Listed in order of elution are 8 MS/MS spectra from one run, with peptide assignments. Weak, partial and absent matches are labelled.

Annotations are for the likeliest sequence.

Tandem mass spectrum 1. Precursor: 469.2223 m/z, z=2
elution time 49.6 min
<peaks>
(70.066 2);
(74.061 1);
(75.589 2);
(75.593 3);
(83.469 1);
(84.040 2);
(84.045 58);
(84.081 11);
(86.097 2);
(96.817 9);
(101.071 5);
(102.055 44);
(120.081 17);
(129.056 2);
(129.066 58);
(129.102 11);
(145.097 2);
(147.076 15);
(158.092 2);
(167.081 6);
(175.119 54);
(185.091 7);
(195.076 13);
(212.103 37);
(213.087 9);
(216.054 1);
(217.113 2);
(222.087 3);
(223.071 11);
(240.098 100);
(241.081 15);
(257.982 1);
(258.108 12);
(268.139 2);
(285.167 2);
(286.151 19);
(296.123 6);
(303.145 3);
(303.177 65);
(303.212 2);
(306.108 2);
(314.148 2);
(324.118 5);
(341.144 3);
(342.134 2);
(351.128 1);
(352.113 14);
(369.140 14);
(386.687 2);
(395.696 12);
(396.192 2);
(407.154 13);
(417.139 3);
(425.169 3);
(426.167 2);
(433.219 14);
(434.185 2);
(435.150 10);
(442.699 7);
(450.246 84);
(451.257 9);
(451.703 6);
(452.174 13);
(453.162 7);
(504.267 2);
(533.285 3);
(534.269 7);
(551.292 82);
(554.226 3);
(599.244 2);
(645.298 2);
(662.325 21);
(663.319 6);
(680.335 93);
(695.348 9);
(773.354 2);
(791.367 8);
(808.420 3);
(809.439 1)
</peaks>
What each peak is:
  240.098 b2-H2O
  680.335 y5
  450.246 y3
  551.292 y4
  303.177 y2
  84.045 E-H2O immonium
  175.119 y1
  102.055 a1
  662.325 y5-H2O
  286.151 y2-NH3
  120.081 F immonium
  241.081 b2-NH3
  433.219 y3-NH3
  369.140 b3-H2O
  258.108 b2
  395.696 y6-H2O 2+
  791.367 y6-NH3
  534.269 y4-NH3
  101.071 Q immonium
  533.285 y4-H2O
  158.092 y1-NH3
  285.167 y2-H2O
  74.061 T immonium
Proposed peptides: {"EQETFQR": 0.99}

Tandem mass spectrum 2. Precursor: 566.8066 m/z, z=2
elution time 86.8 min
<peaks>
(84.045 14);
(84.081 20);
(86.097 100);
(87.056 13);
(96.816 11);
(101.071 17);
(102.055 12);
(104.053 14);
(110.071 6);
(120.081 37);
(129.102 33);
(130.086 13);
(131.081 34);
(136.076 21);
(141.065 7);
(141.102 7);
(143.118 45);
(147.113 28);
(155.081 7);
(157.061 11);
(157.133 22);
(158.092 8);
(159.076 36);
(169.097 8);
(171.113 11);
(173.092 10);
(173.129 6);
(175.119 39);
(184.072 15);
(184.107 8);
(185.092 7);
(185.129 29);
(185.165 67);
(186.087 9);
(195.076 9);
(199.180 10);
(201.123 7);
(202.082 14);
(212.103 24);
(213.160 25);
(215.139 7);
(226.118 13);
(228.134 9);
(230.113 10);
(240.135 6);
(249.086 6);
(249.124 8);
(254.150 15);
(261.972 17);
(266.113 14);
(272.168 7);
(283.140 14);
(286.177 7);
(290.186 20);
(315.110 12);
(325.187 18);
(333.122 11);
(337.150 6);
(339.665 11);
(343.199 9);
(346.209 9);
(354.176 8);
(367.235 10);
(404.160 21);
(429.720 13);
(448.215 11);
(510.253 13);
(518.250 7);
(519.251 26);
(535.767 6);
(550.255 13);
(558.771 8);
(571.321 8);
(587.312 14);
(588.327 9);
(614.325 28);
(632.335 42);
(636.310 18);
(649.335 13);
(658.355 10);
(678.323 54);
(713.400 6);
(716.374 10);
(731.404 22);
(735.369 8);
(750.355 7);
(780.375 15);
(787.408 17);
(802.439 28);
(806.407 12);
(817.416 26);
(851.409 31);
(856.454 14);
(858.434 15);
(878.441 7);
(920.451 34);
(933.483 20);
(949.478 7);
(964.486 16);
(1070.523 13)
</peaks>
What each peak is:
  86.097 L/I immonium
  185.165 a2
  920.451 y8
  129.102 y1-H2O
  147.113 y1
  213.160 b2
  84.081 K-NH3 immonium
  787.408 b7
  101.071 Q immonium
  858.434 b8
  84.045 E-H2O immonium
  104.053 M immonium
  856.454 y8-CH4SO
  87.056 N immonium
  130.086 y1-NH3
  806.407 y7
  102.055 E immonium
  333.122 int. NAM[Oxidation]
  346.209 y3
  735.369 y6
Proposed peptides: {"VLNAM[Oxidation]ELAQK": 0.99}
Another precursor seems to contribute: NPAAM[Oxidation]VEVMR (2+), giving y1 175.119, b2 212.103, b3 283.140, b4 354.176, y6 780.375, y7 851.409

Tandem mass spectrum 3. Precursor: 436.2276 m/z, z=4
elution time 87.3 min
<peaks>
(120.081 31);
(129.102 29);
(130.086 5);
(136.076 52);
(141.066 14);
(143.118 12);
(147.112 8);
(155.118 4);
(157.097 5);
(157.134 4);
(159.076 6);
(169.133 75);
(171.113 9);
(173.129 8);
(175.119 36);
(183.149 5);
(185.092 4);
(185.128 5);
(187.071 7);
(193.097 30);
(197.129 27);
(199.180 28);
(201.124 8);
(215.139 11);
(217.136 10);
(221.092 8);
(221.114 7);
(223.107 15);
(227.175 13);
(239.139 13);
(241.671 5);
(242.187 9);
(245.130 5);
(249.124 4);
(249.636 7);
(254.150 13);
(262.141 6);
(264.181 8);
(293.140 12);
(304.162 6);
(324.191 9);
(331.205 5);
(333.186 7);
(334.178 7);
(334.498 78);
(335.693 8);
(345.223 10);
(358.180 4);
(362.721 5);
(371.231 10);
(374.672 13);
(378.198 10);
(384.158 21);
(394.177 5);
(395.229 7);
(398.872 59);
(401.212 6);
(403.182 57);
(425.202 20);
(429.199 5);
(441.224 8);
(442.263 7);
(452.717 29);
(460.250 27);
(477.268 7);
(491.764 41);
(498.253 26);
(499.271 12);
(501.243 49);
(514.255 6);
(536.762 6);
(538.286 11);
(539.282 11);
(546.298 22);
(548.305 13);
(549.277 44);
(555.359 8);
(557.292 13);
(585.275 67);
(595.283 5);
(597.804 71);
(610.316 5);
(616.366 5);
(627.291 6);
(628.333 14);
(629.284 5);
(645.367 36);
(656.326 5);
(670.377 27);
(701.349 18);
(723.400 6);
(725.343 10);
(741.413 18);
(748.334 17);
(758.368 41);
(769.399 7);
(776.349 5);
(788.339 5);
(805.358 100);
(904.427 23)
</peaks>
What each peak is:
  805.358 y7
  334.498 y9 3+
  585.275 y5
  403.182 y7 2+
  136.076 Y immonium
  501.243 y9 2+
  175.119 y1
  452.717 y8 2+
  670.377 b6
  904.427 y8
  741.413 b7
  748.334 y6
  254.150 int. PVG
  374.672 y6 2+
  293.140 y5 2+
  371.231 b3
  242.187 b2
  335.693 b6 2+
  441.224 y3
  221.114 y3 2+
  442.263 int. KELA
  723.400 b7-H2O
  304.162 y2
  536.762 y10 2+
  788.339 y7-NH3
  394.177 y7-H2O 2+
  429.199 int. ELAD
  358.180 y10 3+
Proposed peptides: {"LKELADAPVGYSGHER": 0.99}

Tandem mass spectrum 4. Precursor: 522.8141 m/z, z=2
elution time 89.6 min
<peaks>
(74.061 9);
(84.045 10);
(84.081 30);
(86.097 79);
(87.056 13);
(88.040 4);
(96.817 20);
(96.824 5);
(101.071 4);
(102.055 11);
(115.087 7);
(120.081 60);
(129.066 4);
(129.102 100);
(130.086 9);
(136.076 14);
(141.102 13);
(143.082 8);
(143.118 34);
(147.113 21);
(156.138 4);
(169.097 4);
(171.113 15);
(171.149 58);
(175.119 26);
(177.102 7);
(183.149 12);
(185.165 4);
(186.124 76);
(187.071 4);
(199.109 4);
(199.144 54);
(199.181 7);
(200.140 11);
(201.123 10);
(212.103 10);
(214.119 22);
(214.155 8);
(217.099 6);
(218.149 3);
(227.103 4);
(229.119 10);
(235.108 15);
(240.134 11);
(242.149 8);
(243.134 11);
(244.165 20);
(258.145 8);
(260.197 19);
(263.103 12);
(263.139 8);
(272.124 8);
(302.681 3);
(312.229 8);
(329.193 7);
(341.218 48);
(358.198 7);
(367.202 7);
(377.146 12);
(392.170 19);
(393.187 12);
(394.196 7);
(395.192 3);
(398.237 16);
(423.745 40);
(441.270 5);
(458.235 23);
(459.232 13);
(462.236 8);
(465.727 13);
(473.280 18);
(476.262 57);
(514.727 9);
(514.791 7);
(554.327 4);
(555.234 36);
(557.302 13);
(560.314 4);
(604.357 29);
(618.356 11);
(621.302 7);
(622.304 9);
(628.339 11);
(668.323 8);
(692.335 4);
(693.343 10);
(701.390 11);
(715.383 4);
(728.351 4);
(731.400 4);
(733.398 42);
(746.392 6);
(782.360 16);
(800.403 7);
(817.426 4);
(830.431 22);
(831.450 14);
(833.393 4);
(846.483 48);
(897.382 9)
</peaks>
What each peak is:
  86.097 L/I immonium
  120.081 F immonium
  171.149 a2
  476.262 y4
  199.144 b2
  846.483 y7
  733.398 y6
  423.745 y7 2+
  84.081 K-NH3 immonium
  604.357 y5
  175.119 y1
  473.280 y8 2+
  398.237 b7-H2O 2+
  459.232 y4-NH3
  102.055 E immonium
  84.045 E-H2O immonium
  312.229 b3
  367.202 y6 2+
  358.198 y6-H2O 2+
  441.270 b4
  715.383 y6-H2O
  302.681 y5 2+
Proposed peptides: {"VVIEKPFGR": 0.99}

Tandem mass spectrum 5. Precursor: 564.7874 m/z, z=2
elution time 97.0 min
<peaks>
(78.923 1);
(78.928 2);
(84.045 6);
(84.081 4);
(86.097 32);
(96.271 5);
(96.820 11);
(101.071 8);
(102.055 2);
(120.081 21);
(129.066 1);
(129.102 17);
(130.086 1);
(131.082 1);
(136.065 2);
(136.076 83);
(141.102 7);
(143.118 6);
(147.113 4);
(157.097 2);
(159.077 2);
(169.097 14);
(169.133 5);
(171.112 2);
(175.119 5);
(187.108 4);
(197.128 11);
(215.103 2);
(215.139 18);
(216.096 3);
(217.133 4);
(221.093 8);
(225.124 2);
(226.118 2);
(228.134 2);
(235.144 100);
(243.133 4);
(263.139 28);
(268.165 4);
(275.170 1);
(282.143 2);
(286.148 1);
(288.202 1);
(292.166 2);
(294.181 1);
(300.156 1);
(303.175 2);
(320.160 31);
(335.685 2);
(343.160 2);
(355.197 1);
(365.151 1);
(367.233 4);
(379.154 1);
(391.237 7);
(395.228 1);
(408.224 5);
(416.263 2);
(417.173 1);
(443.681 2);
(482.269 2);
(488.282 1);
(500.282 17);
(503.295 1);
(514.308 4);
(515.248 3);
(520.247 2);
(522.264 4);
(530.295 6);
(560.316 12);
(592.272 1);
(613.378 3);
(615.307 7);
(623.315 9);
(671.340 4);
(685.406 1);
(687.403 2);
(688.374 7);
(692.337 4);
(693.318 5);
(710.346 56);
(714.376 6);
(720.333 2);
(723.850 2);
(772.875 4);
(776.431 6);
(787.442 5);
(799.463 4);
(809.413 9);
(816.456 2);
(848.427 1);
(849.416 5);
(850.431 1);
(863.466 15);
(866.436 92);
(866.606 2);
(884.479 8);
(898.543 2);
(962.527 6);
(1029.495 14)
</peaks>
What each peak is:
  235.144 a2
  866.436 y8
  136.076 Y immonium
  710.346 y6
  320.160 b3
  263.139 b2
  120.081 F immonium
  129.102 y1-H2O
  1029.495 y9
  169.097 int. VS-H2O
  623.315 y5
  809.413 y7
  221.093 int. YG
  408.224 y3
  693.318 y6-NH3
  849.416 y8-NH3
  692.337 y6-H2O
  522.264 y4
  147.113 y1
  187.108 int. VS
  84.081 K-NH3 immonium
  515.248 y9 2+
  216.096 int. TN
  157.097 int. GV
  292.166 a3
  848.427 y8-H2O
  294.181 y2
  130.086 y1-NH3
  417.173 int. STNN
Proposed peptides: {"VYGVSTNNFK": 0.99}

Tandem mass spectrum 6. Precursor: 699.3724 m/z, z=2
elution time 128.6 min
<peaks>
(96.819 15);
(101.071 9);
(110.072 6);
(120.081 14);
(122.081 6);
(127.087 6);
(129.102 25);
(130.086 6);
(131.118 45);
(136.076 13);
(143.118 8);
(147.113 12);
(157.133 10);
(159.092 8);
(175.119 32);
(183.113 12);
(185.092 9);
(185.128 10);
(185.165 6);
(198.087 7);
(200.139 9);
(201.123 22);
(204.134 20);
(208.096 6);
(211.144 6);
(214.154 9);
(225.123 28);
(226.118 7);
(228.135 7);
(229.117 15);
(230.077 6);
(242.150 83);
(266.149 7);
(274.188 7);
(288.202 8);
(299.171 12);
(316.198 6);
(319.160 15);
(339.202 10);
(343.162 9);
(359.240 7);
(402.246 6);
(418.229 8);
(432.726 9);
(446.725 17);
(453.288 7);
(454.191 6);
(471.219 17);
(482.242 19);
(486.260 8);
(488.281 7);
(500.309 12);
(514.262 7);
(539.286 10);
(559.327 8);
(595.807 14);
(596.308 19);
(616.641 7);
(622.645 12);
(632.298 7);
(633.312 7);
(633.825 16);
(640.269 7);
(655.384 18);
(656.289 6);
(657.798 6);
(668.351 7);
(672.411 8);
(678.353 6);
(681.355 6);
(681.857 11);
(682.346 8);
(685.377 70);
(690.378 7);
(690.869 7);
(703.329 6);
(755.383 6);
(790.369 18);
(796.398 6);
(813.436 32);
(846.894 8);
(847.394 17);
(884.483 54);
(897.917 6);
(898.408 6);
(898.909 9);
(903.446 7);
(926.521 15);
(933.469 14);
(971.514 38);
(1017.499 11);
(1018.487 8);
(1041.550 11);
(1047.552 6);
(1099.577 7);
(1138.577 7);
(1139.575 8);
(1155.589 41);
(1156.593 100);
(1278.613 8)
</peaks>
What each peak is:
  1156.593 y11
  242.150 b2
  884.483 y8
  971.514 y9
  175.119 y1
  225.123 b2-NH3
  633.825 y12-H2O 2+
  299.171 b3
  214.154 a2
  101.071 Q immonium
  288.202 y2
  486.260 y9 2+
  1139.575 y11-NH3
  1099.577 y10
  1138.577 y11-H2O
  514.262 b5
  359.240 y3
  488.281 y4
Proposed peptides: {"LQGQSPDLAEALR": 0.99}
Another precursor seems to contribute: LQNDIQPWQVR (2+), giving y2 274.188, y3 402.246, b4 471.219, y5 685.377, y6 813.436, y7 926.521, y8 1041.550, y9 1155.589

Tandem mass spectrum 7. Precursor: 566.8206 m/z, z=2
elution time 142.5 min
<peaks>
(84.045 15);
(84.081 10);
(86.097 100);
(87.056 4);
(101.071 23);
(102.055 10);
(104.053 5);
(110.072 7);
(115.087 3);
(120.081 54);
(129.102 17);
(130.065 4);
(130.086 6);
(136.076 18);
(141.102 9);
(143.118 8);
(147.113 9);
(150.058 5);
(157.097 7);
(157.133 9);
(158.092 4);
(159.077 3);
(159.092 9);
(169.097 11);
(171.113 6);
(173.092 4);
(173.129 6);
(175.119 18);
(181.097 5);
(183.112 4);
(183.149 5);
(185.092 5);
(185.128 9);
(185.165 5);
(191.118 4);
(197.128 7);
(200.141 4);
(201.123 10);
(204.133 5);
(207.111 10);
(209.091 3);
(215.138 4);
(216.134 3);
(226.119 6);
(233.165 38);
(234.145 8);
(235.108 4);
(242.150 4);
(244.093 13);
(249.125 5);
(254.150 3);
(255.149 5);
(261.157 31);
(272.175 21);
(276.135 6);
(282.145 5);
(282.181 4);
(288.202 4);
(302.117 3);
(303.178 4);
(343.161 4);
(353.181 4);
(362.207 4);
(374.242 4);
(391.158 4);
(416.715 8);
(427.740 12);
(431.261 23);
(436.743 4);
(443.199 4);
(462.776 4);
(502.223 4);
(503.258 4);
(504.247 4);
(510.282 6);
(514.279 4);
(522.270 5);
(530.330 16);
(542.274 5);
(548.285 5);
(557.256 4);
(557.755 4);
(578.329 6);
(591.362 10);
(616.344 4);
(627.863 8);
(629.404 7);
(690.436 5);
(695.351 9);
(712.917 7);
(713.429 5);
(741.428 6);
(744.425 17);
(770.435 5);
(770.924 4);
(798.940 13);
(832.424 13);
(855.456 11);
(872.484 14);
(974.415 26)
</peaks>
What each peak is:
  86.097 L/I immonium
  120.081 F immonium
  101.071 Q immonium
  175.119 y1
  84.045 a1
  591.362 y5
  110.072 H immonium
  542.274 b5
  181.097 a2
  690.436 y6
  443.199 b4
  158.092 y1-NH3
  462.776 y8 2+
  514.279 a5
  209.091 b2
Proposed peptides: {"[Gln->pyro-Glu]-QPPHVLFVGR": 0.75}

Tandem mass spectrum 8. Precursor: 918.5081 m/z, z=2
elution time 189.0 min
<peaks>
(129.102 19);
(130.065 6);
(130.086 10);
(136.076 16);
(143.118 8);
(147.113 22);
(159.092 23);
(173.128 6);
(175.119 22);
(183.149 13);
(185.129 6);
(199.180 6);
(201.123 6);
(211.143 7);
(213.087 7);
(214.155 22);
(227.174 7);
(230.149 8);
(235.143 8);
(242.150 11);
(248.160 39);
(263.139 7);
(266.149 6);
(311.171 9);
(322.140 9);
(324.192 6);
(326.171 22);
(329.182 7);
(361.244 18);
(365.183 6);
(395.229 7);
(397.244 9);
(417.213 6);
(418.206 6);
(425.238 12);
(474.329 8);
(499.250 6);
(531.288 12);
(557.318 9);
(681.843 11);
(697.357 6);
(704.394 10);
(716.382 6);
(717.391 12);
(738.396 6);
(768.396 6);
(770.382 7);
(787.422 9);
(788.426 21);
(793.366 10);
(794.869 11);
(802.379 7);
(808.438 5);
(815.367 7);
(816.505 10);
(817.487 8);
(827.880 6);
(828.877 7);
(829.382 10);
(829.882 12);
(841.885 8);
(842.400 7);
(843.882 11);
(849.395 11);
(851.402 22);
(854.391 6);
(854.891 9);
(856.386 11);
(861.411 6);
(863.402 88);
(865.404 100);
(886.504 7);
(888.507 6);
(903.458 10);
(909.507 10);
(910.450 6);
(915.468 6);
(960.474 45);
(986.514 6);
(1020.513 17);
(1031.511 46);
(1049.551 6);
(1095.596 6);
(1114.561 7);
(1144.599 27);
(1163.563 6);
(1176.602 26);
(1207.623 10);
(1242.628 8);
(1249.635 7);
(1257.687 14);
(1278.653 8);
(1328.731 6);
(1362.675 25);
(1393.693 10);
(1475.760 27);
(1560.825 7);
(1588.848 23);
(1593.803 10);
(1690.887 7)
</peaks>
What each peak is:
  248.160 y2
  1475.760 b14
  1176.602 b12
  1362.675 b13
  1588.848 b15
  159.092 W immonium
  147.113 y1
  129.102 y1-H2O
  361.244 y3
  1020.513 b10
  242.150 int. VAA
  681.843 b13 2+
  909.507 precursor-H2O 2+
  130.086 y1-NH3
  816.505 y7
  474.329 y4
  230.149 y2-H2O
  395.229 b4
  324.192 b3
  738.396 b14 2+
  808.438 b8
Proposed peptides: {"[Gln->pyro-Glu]-QLVAAGERPDGVWLITK": 0.99}

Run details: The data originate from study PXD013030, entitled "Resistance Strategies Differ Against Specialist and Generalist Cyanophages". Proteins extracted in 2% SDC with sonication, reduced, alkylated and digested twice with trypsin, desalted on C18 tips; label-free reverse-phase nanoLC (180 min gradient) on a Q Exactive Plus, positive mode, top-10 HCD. Sample conditions: organism: Synechococcus; treatment: uninfected. The digest was prepared with trypsin. Fragmentation type: HCD.